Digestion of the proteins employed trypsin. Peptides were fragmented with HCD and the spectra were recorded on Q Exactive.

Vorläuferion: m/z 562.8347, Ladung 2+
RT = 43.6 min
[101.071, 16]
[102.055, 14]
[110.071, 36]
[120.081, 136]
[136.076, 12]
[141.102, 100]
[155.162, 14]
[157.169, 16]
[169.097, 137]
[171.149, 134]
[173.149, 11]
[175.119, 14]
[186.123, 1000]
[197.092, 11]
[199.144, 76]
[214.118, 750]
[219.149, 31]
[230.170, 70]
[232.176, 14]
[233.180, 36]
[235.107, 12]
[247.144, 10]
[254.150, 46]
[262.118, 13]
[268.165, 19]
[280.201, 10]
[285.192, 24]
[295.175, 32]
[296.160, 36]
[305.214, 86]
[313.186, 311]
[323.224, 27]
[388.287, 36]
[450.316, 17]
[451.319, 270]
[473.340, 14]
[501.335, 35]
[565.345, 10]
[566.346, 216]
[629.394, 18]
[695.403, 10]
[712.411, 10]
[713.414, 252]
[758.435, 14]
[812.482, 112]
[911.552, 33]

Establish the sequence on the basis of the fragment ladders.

For the precursor at m/z 562.8347 in charge state 2+, the neutral mass is 1123.655 Da.

y series, C-terminal end first, starting from the mass of water plus a proton (19.018):
y1 451.319: +432.301 = K(+304.21)
y2 566.346: +115.027 = D
y3 713.414: +147.068 = F
y4 812.482: +99.068 = V
y5 911.552: +99.070 = V
The last y ion falls 213.11 short of MH+, which corresponds to tentatively G + R, or N + V, order unknown

b series read N-terminus first; origin at a proton (1.007):
b2 214.118: +213.111 = tentatively G + R, or N + V, order unknown
b3 313.186: +99.068 = V

Combined: {213.111}VVFDK(tmtpro). These steps give only the mass of each gap.

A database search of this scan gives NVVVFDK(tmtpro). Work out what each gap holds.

The gap of 213.111 is NV, calculated 213.111.
Peptide mass: 1123.656 Da (calculated).

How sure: confident, 98%
Interpreted peaks: 451.319 y1, 566.346 y2, 713.414 y3, 812.482 y4, 911.552 y5, 214.118 b2, 313.186 b3, 695.403 y3-18, 197.092 b2-17, 295.175 b3-18, 296.160 b3-17, 186.123 a2, 285.192 a3, 171.149 internal VV-28, 199.144 internal VV, 219.149 internal VF-28, 247.144 internal VF, 120.081 F immonium, 305.214 intact tag